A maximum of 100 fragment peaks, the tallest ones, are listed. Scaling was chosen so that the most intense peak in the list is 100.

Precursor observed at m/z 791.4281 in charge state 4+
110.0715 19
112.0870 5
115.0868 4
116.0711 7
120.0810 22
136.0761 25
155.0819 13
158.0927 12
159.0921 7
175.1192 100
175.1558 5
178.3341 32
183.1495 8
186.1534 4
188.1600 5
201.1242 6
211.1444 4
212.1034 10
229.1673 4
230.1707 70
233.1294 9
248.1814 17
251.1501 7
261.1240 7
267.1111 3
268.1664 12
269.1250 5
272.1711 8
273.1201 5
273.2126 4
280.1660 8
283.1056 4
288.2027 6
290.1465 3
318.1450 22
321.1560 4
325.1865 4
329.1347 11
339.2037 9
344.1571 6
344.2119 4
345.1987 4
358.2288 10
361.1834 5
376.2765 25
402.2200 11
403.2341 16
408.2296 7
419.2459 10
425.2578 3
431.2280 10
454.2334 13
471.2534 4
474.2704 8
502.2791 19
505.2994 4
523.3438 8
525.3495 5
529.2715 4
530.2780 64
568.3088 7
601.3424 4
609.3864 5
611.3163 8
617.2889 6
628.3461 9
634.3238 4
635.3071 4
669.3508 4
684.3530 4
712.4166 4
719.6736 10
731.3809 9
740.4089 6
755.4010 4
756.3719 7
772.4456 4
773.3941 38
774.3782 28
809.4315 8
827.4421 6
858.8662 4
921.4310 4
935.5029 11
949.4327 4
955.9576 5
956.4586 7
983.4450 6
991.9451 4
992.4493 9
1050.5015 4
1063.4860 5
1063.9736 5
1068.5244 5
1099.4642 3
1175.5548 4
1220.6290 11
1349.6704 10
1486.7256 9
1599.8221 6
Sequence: (+229.16)-DGQPLSLGPNIEIIHEGLDYYALHIR
Confidence in the match: 99%
PTMs: a TMT 6/10/11-plex tag on the N-terminus | Precursor error: +3.8 ppm | Share of listed intensity explained: 44% | Bond coverage: 15 of 25 | Protein match: Titin (TTN, Q8WZ42) | Taxon: Homo sapiens
Peak annotations: imm(H) (110.0715), imm(R-NH3) (112.0870), imm(Y) (136.0761), y1-NH3 (158.0927), y1 (175.1192), whole tag (230.1707), int LGP (268.1664), int GPN (269.1250), y2 (288.2027), int PNI (325.1865), int QPL (339.2037), b1 (345.1987), b2 (402.2200), y3-NH3 (408.2296), y3 (425.2578), a3 (502.2791), b3 (530.2780), y5 (609.3864), a5 (712.4166), b5 (740.4089), y6 (772.4456), b6-H2O (809.4315), b6 (827.4421), y7 (935.5029), y10 (1220.6290), y11 (1349.6704), y12 (1486.7256), y13 (1599.8221)

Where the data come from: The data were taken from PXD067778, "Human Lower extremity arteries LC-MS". Taxon: Homo sapiens. Sample conditions: material: lower extremity artery. The digesting enzyme was trypsin. Tandem mass spectra were obtained on TripleTOF 5600 by means of HCD fragmentation.